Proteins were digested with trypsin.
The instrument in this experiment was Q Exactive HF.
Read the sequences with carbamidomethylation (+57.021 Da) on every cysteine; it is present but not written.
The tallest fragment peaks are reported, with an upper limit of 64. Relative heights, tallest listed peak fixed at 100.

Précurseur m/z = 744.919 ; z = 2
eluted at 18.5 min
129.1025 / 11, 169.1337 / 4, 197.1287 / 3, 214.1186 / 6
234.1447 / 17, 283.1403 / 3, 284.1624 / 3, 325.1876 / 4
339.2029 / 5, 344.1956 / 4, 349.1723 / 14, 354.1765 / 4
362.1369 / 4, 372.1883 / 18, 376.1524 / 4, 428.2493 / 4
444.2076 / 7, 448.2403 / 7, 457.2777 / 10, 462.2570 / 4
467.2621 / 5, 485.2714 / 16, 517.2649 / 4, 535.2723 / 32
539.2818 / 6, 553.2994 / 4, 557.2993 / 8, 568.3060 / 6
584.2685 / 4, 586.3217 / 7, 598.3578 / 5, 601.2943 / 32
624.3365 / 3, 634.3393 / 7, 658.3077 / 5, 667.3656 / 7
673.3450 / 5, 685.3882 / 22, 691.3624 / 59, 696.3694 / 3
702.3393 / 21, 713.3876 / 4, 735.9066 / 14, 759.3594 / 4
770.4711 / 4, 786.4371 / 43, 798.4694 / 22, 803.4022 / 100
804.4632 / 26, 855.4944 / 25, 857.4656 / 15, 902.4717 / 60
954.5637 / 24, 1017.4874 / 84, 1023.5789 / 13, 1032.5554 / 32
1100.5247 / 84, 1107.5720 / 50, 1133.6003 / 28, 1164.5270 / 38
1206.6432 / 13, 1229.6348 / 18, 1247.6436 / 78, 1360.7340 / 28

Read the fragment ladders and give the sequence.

Precursor: m/z 744.919; charge: 2+; neutral mass: 1487.823 Da.

For the y series, read from the C-terminus and start from water plus a proton (19.018):
y2 234.1447: +215.1269 = a gap consistent with K + S
y3 349.1723: +115.0276 = D
y4 448.2403: +99.0680 = V
y5 535.2723: +87.0320 = S
y6 634.3393: +99.0670 = V
y7 691.3624: +57.0231 = G
y? 1032.5554: +341.1930 = a gap that this step does not resolve
y? 1133.6003: +101.0449 = T
y? 1247.6436: +114.0433 = N
y? 1360.7340: +113.0904 = L/I
From the final y ion to the whole peptide (MH+): 128.10 = K

In the b series, reading runs from the N-terminus and begins at a proton (1.007):
b? 457.2777: +456.2704 = a gap that this step does not resolve
b? 586.3217: +129.0440 = E
b? 685.3882: +99.0665 = V
b? 798.4694: +113.0812 = L/I
b? 855.4944: +57.0250 = G
b? 954.5637: +99.0693 = V

That gives KLNTEVLGVSVD[215.1269 Da]; these steps do not settle the rest. L is written for L/I.

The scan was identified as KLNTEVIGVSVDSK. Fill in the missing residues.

- SK: calculated 215.127, observed 215.1269
Peptide mass: 1487.820 Da (calculated).

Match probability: 99%
Fragment ions: y1-H2O at 129.10, y2 at 234.14, b3-NH3 at 339.20, y3 at 349.17, b8²⁺ at 428.25, internal NTEV at 444.21, y4 at 448.24, b4 at 457.28, y5-H2O at 517.26, y5 at 535.27, b5-H2O at 568.31, b5 at 586.32, y6 at 634.34, y7-H2O at 673.35, b6 at 685.39, y7 at 691.36, parent-H2O²⁺ at 735.91, y8-H2O at 786.44, b7 at 798.47, b8 at 855.49, b9 at 954.56, b10-H2O at 1023.58, y10 at 1032.56, y11 at 1133.60, y12-H2O at 1229.63, y12 at 1247.64, y13 at 1360.73